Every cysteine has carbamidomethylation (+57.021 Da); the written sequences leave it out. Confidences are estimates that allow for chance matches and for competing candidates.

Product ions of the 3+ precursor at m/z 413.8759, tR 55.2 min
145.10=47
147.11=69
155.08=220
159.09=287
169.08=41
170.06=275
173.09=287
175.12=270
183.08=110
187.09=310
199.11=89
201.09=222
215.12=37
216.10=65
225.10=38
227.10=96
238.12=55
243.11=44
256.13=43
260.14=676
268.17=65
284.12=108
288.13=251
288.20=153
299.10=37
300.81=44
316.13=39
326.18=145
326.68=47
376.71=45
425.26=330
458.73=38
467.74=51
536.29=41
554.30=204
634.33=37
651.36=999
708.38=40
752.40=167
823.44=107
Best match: TWEATPEHIR (confidence 99%)
Mods: none; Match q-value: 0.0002; Neutral mass: 1238.606 Da; Residues the ladder does not order: T1-W2
Peaks accounted for: {"175.12": "y1", "288.20": "y2", "425.26": "y3", "554.30": "y4", "651.36": "y5", "326.18": "y5^2+", "752.40": "y6", "376.71": "y6^2+", "823.44": "y7", "288.13": "b2", "536.29": "y4-H2O", "634.33": "y5-NH3", "467.74": "y8-H2O^2+", "260.14": "a2", "145.10": "internal AT-CO", "155.08": "internal AT-H2O", "173.09": "internal AT", "183.08": "internal EA-H2O", "199.11": "internal TP", "201.09": "internal EA", "227.10": "internal PE", "316.13": "internal WE", "159.09": "imm. W"}

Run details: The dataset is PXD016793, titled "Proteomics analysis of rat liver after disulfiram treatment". In terms of species, the sample is from Rattus norvegicus. The protease used was trypsin. The measurements used Q Exactive as the mass spectrometer and HCD for fragmentation.